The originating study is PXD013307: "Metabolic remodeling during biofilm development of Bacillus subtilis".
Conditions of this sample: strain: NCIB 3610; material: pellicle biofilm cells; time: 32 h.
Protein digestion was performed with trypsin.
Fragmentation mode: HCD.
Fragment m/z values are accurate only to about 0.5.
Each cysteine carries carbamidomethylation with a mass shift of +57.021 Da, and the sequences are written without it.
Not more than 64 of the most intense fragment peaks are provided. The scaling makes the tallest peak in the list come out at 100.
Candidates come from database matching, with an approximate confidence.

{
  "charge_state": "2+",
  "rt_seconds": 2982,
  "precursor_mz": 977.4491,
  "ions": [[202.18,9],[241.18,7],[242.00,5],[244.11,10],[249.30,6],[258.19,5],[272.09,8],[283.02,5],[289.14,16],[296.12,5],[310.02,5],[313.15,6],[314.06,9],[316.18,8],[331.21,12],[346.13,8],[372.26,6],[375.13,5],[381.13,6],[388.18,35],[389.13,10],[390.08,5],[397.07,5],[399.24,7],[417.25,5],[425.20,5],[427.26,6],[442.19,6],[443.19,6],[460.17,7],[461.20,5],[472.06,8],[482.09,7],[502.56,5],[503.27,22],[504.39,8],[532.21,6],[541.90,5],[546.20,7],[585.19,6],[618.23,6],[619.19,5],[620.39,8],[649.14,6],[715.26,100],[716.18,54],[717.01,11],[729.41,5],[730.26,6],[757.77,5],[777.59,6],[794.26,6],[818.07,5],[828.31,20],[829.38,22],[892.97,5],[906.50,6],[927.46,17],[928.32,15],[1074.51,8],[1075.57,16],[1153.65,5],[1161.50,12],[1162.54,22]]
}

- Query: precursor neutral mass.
  Neutral mass: 1952.884 Da; formula: (m/z − 1.00728) × 2.

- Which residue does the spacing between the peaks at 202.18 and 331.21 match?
  Observed 129.03, residue mass 129.04, matched to glutamate (E).

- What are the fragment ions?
  y3 +GGR	289.14
y4 +V	388.18
y5 +D	503.27
y6 +D	618.23
y7 +P	715.26
y8 +I	828.31
y9 +V	927.46
y10 +F	1074.51
y11 +S	1161.50
b2 +SN	202.18
b3 +E	331.21
b4 +E	460.17
y3-NH3	272.09
b3-H2O	313.15
b3-NH3	314.06
b4-H2O	442.19
y4 iso1	389.13
y5 iso1	504.39
y7 iso1	716.18

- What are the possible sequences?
  SNEEGFESFVIPDDVGGR - 0.99

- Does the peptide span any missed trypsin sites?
  The peptide contains none.

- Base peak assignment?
  m/z: 715.26 | Ion: y7 | Description: the last 7 residues (PDDVGGR), charge 1+

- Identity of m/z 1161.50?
  The signal at m/z 1161.50 corresponds to y11, namely the last 11 residues (SFVIPDDVGGR), charge 1+.

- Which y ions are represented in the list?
  y3, y4, y5, y6, y7, y8, y9, y10 and y11.